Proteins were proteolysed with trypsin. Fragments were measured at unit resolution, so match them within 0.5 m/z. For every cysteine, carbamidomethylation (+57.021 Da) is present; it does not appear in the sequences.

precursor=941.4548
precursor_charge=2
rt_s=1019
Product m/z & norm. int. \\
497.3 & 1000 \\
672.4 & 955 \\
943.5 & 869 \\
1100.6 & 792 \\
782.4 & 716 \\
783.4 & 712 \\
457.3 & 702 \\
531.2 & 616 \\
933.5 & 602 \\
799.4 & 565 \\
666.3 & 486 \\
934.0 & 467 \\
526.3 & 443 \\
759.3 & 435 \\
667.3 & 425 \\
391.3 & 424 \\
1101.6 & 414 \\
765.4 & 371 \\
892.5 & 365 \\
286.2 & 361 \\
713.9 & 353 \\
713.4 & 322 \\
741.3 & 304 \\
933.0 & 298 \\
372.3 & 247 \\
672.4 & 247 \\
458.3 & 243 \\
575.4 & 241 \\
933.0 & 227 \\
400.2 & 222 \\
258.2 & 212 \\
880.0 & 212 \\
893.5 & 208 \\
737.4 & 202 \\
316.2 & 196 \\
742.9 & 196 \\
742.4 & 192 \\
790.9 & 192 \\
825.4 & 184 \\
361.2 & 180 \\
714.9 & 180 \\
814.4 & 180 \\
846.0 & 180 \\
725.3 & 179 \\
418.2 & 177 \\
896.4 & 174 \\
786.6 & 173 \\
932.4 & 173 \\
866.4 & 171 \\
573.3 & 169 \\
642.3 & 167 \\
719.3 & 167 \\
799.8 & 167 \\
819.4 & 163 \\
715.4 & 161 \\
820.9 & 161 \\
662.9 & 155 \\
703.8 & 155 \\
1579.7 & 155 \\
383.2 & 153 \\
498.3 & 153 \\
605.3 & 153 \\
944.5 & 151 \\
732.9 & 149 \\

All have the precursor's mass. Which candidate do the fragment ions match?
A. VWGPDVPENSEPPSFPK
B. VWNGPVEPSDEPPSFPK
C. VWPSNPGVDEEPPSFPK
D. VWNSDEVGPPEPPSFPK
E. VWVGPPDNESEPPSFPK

VWNGPVEPSDEPPSFPK, choice B.

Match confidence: 99%
Fragment annotation: 258.2 a2, 286.2 b2, 372.3 a3, 383.2 b3-NH3, 391.3 y3, 400.2 b3, 457.3 b4, 458.3 b4 iso1, 526.3 a5, 575.4 y5, 672.4 y6, 713.4 y13^2, 732.9 y14-H2O^2, 765.4 b7-NH3, 782.4 b7, 932.4 parent-H2O^2, 1100.6 y10, 1101.6 y10 iso1, 1579.7 y15-NH3